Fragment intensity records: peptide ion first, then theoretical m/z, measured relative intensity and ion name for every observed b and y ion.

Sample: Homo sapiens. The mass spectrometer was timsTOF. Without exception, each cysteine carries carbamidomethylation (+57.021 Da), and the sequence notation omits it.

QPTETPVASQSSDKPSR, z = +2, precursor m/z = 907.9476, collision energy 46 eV
359.204	34	y3
456.209	25	b4
487.299	76	y4
557.257	25	b5
602.326	22	y5
689.358	47	y6
753.378	42	b7
991.480	32	y9
1062.517	66	y10
1161.586	58	y11
1258.639	44	y12
1359.686	100	y13

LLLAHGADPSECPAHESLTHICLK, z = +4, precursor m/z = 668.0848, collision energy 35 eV
420.228	48	y3
486.271	37	y8 2+
533.312	68	y4
619.322	84	y10 2+
654.840	81	y11 2+
670.370	56	y5
676.414	34	b7
681.330	52	b13 2+
703.366	100	y12 2+
771.418	37	y6
783.382	83	y13 2+
791.441	52	b8
939.945	56	y16 2+
971.534	20	y8
975.526	47	b10
997.459	20	y17 2+
1061.488	96	y19 2+
1100.577	10	y9
1104.568	46	b11

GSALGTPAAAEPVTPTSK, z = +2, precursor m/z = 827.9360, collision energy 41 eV
329.182	33	b4
432.245	100	y4
487.251	60	b6
584.304	26	b7
632.361	32	y6
655.341	20	b8
726.378	49	b9
729.414	57	y7
797.415	87	b10
858.457	40	y8
929.494	71	y9
1000.531	38	y10
1168.621	42	y12
1326.690	7	y14

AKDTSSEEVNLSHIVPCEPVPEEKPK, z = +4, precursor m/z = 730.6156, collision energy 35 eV
244.166	28	y2
364.203	45	y6 2+
372.261	14	y3
501.303	23	y4
630.346	20	y5
655.326	44	y11 2+
699.828	18	b13 2+
704.861	42	y12 2+
719.321	26	b7
727.398	100	y6
756.370	25	b14 2+
805.905	76	b15 2+
826.467	22	y7
848.363	4	b8
923.520	28	y8
934.446	25	b17 2+
947.432	15	b9
987.012	24	y17 2+
998.968	66	b18 2+
1047.494	21	b19 2+
1061.475	18	b10
1097.028	25	b20 2+
1398.650	28	b13
1610.802	16	b15

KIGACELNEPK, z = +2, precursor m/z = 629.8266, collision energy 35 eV
244.166	94	y2
487.251	12	y4
530.276	66	b5
600.335	77	y5
659.318	49	b6
729.378	61	y6
772.402	19	b7
889.408	42	y7
1015.488	100	b9
1017.467	58	y9
1130.551	38	y10